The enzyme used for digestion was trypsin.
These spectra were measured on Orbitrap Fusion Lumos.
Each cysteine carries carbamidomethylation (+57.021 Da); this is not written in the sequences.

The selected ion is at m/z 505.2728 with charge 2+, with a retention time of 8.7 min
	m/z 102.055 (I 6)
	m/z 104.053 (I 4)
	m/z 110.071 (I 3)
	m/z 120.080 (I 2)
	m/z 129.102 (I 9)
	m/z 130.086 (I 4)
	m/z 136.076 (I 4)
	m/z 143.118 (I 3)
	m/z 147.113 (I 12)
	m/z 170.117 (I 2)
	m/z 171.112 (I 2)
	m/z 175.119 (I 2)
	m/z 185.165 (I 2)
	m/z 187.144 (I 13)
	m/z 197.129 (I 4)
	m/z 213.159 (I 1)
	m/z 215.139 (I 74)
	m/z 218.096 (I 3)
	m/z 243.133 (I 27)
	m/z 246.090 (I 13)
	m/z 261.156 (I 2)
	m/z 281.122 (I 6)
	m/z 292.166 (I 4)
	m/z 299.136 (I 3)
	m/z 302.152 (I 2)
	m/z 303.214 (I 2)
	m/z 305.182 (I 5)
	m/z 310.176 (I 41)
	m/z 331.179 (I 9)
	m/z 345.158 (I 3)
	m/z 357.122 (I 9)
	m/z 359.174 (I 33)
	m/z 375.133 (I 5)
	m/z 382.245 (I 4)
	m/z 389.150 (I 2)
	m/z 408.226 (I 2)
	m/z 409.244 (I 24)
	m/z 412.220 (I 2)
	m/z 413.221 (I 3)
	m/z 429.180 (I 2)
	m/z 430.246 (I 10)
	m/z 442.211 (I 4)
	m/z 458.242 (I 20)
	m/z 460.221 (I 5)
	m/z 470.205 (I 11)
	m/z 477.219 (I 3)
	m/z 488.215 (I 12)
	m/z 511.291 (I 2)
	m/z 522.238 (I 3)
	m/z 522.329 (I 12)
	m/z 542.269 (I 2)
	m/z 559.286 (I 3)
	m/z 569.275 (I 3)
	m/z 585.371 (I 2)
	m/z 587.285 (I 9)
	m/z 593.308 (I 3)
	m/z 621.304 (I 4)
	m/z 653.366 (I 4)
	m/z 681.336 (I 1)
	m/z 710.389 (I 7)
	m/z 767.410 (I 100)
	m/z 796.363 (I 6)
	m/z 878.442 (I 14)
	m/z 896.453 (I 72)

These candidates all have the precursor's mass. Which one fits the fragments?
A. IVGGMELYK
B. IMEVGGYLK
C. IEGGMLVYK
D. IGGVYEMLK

C

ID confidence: almost certain, 99%
Peaks accounted for: 102.055 [Imm-E], 104.053 [Imm-M], 129.102 [y1-H2O], 130.086 [y1-NH3], 136.076 [Imm-Y], 147.113 [y1], 185.165 [int. LV-CO], 213.159 [int. LV], 215.139 [a2], 243.133 [b2], 246.090 [int. GGM], 292.166 [y2-H2O], 302.152 [int. GML], 310.176 [y2], 359.174 [int. GGML], 375.133 [int. EGGM], 409.244 [y3], 460.221 [a5], 470.205 [b5-H2O], 488.215 [b5], 522.329 [y4], 653.366 [y5], 710.389 [y6], 767.410 [y7], 878.442 [y8-H2O], 896.453 [y8]